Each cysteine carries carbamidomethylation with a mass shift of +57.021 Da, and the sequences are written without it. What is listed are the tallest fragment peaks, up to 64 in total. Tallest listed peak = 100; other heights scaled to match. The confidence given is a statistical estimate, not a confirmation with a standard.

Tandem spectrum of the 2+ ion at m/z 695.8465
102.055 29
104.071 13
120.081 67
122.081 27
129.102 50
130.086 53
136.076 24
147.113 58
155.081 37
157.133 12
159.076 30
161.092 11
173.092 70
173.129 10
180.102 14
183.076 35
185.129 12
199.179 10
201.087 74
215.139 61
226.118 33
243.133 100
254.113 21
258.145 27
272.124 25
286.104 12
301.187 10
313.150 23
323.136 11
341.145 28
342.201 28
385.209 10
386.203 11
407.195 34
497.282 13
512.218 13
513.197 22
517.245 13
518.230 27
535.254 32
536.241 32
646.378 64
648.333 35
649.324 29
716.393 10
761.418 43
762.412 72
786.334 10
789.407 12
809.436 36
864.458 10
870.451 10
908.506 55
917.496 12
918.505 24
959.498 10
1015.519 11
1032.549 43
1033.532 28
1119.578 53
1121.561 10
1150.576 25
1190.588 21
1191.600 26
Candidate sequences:
1. EAASNGVLIQ(deam)MEK 90%
2. EAASN(deam)GVLIQMEK 10%
Modified residues: deamidation on Q10; Theoretical neutral mass: 1389.6810 Da; Species: Homo sapiens; Residues the ladder does not order: E1-A2, G6-V7, M11-E12
Assigned peaks, taking the likeliest candidate:
* 147.113 = y1 +K
* 407.195 = y3 +ME
* 536.241 = y4 +Q(deam)
* 649.324 = y5 +I
* 762.412 = y6 +L
* 918.505 = y8 +GV
* 1032.549 = y9 +N
* 1119.578 = y10 +S
* 1190.588 = y11 +A
* 201.087 = b2 +EA
* 272.124 = b3 +A
* 129.102 = y1-H2O
* 130.086 = y1-NH3
* 258.145 = y2-H2O
* 518.230 = y4-H2O
* 1015.519 = y9-NH3
* 183.076 = b2-H2O
* 254.113 = b3-H2O
* 341.145 = b4-H2O
* 512.218 = b6-H2O
* 513.197 = b6-NH3
* 102.055 = a1
* 173.092 = a2
* 159.076 = internal AS
* 215.139 = internal IQ(deam)-CO
* 243.133 = internal IQ(deam)
* 1191.600 = y11 isotope

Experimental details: Species: Homo sapiens. Experimental condition: method: Q Exactive, LC-MS/MS. Enzyme: trypsin. Fragment ions were generated by HCD.